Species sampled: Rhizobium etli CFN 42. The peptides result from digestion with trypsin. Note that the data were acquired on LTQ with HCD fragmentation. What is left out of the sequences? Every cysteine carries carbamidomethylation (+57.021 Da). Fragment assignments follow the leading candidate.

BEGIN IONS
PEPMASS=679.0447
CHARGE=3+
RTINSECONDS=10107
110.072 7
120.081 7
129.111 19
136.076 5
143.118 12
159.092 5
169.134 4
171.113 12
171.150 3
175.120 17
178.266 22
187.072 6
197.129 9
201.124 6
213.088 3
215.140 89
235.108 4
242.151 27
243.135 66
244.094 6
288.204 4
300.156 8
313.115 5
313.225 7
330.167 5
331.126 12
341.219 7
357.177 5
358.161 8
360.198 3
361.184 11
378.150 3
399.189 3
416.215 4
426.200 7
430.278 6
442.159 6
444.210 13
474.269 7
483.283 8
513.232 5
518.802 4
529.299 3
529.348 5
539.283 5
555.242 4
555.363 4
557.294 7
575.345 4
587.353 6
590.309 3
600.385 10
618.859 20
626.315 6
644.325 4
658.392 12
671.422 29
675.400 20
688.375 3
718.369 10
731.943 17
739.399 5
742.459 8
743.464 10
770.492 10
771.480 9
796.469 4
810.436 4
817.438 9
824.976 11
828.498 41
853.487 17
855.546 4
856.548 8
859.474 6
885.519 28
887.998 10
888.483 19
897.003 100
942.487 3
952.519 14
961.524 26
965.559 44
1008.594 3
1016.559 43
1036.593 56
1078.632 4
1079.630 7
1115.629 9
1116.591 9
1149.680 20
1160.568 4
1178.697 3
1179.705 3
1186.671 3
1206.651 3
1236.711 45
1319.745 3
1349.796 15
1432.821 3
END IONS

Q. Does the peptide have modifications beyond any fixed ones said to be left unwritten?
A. Nope.

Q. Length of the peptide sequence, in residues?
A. 20 residues in total.

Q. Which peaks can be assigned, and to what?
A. 175.12 (y1 +R) | 361.18 (y3 +GE) | 474.27 (y4 +I) | 587.35 (y5 +L) | 658.39 (y6 +A) | 771.48 (y7 +L) | 828.50 (y8 +G) | 965.56 (y9 +H) | 483.28 (y9(2+)) | 1036.59 (y10 +A) | 518.80 (y10(2+)) | 1149.68 (y11 +I) | 575.35 (y11(2+)) | 1236.71 (y12 +S) | 618.86 (y12(2+)) | 1349.80 (y13 +L) | 675.40 (y13(2+)) | 731.94 (y14(2+) +L) | 796.47 (y15(2+) +E) | 824.98 (y16(2+) +G) | 853.49 (y17(2+) +G) | 897.00 (y18(2+) +S) | 961.52 (y19(2+) +E) | 243.14 (b2 +IE) | 330.17 (b3 +S) | 444.21 (b5 +GG) | 888.00 (y18-18(2+)) | 888.48 (y18-17(2+)) | 952.52 (y19-18(2+)) | 426.20 (b5-18) | 555.24 (b6-18) | 215.14 (a2) | 416.22 (a5) | 143.12 (int GL-28) | 171.11 (int GL) | 187.07 (int GE) | 201.12 (int LS) | 242.15 (int GLA) | 244.09 (int GGE) | 300.16 (int GEL) | 331.13 (int ESGG) | 357.18 (int GGEL) | 110.07 (imm(H))

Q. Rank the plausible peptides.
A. IESGGELLSIAHGLALIGER
Confidence in the match: very strong, 99%
Alternative assignments: -

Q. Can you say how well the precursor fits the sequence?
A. The expected m/z is 679.0443, making the error +0.6 ppm.

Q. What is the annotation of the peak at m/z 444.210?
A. Peak m/z 444.210 -> b5: the first 5 residues (IESGG), charge 1+.